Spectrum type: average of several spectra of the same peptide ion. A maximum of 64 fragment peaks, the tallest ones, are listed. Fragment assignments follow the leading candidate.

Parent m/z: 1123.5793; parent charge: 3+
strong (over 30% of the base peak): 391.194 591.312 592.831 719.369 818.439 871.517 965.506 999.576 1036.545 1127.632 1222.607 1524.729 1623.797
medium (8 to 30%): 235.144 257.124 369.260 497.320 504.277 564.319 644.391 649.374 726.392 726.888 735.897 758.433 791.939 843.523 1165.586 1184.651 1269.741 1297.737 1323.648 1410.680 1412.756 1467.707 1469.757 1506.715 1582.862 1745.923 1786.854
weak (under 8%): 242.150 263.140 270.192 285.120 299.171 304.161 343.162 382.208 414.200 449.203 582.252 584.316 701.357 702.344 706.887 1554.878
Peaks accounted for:
304.161  y2 +ER
391.194  y3 +S
504.277  y4 +L
591.312  y5 +S
719.369  y6 +Q
818.439  y7 +V
965.506  y8 +F
1036.545  y9 +A
1165.586  y10 +E
1222.607  y11 +G
1323.648  y12 +T
1410.680  y13 +S
1467.707  y14 +G
1524.729  y15 +G
1623.797  y16 +V
1786.854  y17 +Y
270.192  b2 +RL
369.260  b3 +V
497.320  b4 +Q
644.391  b5 +F
758.433  b6 +N
871.517  b7 +I
999.576  b8 +Q
1127.632  b9 +Q
564.319  b9^2
1184.651  b10 +G
592.831  b10^2
1297.737  b11 +I
649.374  b11^2
1412.756  b12 +D
706.887  b12^2
1582.862  b14 +GL
791.939  b14^2
1745.923  b15 +Y
701.357  y6-H2O
702.344  y6-NH3
1506.715  y15-H2O
584.316  b10-NH3^2
726.392  b13-H2O^2
726.888  b13-NH3^2
843.523  a7
1269.741  a11
1554.878  a14
235.144  internal YV-CO
242.150  internal IQ
257.124  internal QQ
263.140  internal YV
299.171  internal QGI
343.162  internal GIDG
414.200  internal QGID
449.203  internal DGLY
Proposed peptides:
#1 RLVQFNIQQGIDGLYVGGSTGEAFVQSLSER (prob. 0.99)
Modifications: none
Formula: C148H234N42O48
Intensity explained: 96%
Cleavages seen: 27 of 30
Protein match: N-acetylneuraminate lyase (nanA, P0A6L4)
Position in protein: 29-59
Stretches of unproven order: R1-L2, G13-L14, E30-R31

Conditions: Material from Escherichia coli was analysed. Fragmented by HCD.